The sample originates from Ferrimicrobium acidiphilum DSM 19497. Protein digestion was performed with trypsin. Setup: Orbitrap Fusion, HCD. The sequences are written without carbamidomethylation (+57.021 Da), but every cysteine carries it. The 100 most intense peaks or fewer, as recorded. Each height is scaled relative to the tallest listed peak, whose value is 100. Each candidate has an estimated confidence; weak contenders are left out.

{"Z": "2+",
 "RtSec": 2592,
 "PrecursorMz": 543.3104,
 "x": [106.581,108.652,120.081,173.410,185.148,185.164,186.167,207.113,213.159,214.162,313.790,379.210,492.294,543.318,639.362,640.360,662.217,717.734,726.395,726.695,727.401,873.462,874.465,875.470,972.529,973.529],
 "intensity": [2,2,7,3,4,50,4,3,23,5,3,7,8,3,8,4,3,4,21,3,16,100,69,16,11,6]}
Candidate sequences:
1. IVFSFLGFR, probability 0.99
Mods: none
Molecular formula: C55H80N12O11
Explained intensity: 92%
Bond coverage: 6 of 8
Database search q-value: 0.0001
Protein match: Aspartate-proton symporter (yveA2, A0A0D8FWT5)
Location: 219-227
Species: Ferrimicrobium acidiphilum
Observed mass: 1084.606 Da
Termini: one end was not made by the enzyme
Marked peaks:
immonium F	120.081
a2	185.164
a2 13C	186.167
b2	213.159
b2 13C	214.162
y3	379.210
y4	492.294
y5	639.362
y5 13C	640.360
y6	726.395
y6 13C	727.401
y7	873.462
y7 13C	874.465
y7 13C2	875.470
y8	972.529
y8 13C	973.529